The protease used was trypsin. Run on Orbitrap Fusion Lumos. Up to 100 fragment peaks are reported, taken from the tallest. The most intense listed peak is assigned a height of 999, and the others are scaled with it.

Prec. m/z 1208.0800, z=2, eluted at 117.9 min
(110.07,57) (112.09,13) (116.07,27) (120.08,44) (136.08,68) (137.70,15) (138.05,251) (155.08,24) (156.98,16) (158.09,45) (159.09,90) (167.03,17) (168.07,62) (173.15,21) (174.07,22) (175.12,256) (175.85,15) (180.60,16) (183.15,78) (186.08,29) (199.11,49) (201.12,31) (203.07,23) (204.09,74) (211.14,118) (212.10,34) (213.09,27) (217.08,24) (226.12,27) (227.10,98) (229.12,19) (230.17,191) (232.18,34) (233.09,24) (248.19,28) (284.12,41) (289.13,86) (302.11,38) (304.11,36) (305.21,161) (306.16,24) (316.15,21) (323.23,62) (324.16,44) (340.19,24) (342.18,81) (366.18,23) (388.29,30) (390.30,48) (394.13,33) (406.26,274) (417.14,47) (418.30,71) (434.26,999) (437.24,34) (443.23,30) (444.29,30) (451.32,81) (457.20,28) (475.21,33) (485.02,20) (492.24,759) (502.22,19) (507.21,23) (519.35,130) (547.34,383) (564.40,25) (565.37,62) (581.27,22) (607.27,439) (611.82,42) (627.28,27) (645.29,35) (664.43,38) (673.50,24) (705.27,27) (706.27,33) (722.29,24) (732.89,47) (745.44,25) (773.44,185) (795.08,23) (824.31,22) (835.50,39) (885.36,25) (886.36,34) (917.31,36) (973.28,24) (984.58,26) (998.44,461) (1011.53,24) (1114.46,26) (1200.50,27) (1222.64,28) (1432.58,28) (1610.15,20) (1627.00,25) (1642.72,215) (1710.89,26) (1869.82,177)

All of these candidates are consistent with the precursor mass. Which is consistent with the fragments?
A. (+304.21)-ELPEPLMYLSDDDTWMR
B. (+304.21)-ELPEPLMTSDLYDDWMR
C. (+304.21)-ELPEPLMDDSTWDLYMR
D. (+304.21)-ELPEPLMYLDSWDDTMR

B.

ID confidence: 99%
Fragment ions:
* 434.26 = b1
* 492.24 = y3
* 998.44 = y7
* 607.27 = y4
* 547.34 = b2
* 406.26 = a1
* 175.12 = y1
* 1642.72 = y13
* 773.44 = b4
* 305.21 = tag ion
* 519.35 = a2
* 211.14 = internal LP
* 227.10 = internal PE
* 159.09 = imm(W)
* 289.13 = y2-17
* 342.18 = internal PLM
* 183.15 = internal LP-28
* 136.08 = imm(Y)
* 199.11 = internal PE-28
* 417.14 = internal DDW
* 158.09 = y1-17
* 324.16 = internal PEP
* 302.11 = internal DW
* 304.11 = internal TSD
* 645.29 = internal PLMTSD
* 437.24 = internal LPEP
* 394.13 = internal YDD
* 475.21 = y3-17
* 201.12 = internal DL-28
* 443.23 = internal PLMT
* 1432.58 = y11
* 1200.50 = y9
* 705.27 = y5-17
* 885.36 = y6
* 745.44 = a4
* 233.09 = internal MT
* 340.19 = internal LPE
* 722.29 = y5
* 306.16 = y2
* 507.21 = internal DLYD
* 203.07 = internal SD
* 316.15 = internal SDL
* 229.12 = internal DL
* 112.09 = imm(R-17)